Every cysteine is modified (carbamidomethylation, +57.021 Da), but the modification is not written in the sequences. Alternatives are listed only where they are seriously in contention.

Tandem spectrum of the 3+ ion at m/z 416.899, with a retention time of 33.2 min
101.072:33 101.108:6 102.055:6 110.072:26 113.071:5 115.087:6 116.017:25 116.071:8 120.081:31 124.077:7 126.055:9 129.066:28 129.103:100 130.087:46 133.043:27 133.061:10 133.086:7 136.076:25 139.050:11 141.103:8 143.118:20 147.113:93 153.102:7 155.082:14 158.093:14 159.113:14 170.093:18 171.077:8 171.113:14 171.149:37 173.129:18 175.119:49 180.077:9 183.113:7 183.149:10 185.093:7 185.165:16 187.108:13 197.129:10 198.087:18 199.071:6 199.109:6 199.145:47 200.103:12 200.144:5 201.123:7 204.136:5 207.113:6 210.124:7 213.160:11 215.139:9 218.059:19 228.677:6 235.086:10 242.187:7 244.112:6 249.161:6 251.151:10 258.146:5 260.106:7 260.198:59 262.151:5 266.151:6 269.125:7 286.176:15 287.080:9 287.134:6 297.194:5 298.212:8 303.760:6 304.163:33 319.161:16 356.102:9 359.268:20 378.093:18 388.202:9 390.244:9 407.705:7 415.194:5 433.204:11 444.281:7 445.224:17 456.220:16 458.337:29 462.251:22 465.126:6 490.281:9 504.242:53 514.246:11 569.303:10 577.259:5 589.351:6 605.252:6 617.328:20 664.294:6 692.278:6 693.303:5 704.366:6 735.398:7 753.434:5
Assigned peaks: y1+ = 147.113, y2+ = 260.198, y3+ = 359.268, y4+ = 458.337, b3+ = 388.202, b4+ = 445.224, b5+ = 605.252, b6+ = 692.278, y1-H2O+ = 129.103, y1-NH3+ = 130.087, y2-H2O+ = 242.187, a1+ = 101.108, a5+ = 577.259, a6+ = 664.294, imm C(cam) = 133.043
Top hit: KVCGCSVVVIK (probable); alternatively ATLENDFVVLK (outside chance)
Different peptides fit this precursor.
Mods: only the fixed ones
Molecular formula: C53H97N15O15S2
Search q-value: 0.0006
From protein: Small ribosomal subunit protein eS12 (RpS12, P80455)
Residues: 109-119
Measured neutral mass: 1247.675 Da
Stretches of unproven order: K1-C3

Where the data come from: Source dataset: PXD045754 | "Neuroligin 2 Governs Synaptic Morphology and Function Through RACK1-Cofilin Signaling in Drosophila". Origin (species): Drosophila melanogaster. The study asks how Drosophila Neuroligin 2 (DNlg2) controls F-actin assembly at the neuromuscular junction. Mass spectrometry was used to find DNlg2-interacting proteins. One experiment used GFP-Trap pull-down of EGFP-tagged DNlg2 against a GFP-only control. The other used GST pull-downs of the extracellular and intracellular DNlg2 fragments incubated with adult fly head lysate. Recorded for this sample: extract: affinity pull-down. Proteolysis: trypsin. Run on Q Exactive, fragmented with HCD.